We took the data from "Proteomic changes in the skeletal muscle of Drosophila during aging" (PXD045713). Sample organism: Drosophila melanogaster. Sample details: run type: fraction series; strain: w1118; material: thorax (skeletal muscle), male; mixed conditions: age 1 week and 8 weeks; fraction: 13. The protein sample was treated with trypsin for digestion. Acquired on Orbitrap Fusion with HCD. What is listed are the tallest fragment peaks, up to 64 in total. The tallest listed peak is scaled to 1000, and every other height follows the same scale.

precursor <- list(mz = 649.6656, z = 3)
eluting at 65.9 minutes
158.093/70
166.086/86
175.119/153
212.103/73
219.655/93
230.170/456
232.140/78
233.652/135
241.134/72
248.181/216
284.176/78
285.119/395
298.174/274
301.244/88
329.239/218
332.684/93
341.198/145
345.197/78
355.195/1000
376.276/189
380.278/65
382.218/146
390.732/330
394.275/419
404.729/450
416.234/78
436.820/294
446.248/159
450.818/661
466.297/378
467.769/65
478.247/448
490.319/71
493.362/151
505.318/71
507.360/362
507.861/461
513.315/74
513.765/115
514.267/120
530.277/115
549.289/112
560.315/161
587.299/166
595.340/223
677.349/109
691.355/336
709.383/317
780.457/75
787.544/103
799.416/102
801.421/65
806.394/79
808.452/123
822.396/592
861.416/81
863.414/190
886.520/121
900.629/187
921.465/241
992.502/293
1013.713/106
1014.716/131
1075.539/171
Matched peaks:
  175.12 y1 +R
  232.14 y2 +G
  560.32 y5 +NTL
  691.36 y6 +M
  822.40 y7 +M
  921.47 y8 +V
  992.50 y9 +A
  329.24 b1 +[+229.1629]-V
  466.30 b2 +H
  233.65 b2++
  595.34 b3 +E
  298.17 b3++
  709.38 b4 +N
  355.20 b4++
  808.45 b5 +V
  404.73 b5++
  478.25 b6++ +M[+15.9949]
  513.77 b7++ +A
  158.09 y1-NH3
  1075.54 y10-CH4SO
  301.24 a1
  780.46 a5
  230.17 intact tag
  514.27 b7++ isotope
Peptide call: [+229.1629]-VHENVM[+15.9949]AVMMNTLGR
Probability: 0.99
Could also be: nothing close
Modifications: a TMT 6/10/11-plex tag on the N-terminus and oxidation on M6
Elemental formula: C78[13C]4H140N23[15N]O24S3
Theoretical neutral mass: 1945.9739 Da
Bonds covered: 12 of 14
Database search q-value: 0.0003
From protein: Ryanodine receptor (RyR, Q24498)
Taxon: Drosophila melanogaster
Precursor neutral mass: 1945.975 Da
Order not fixed by the main ion series: N11-L13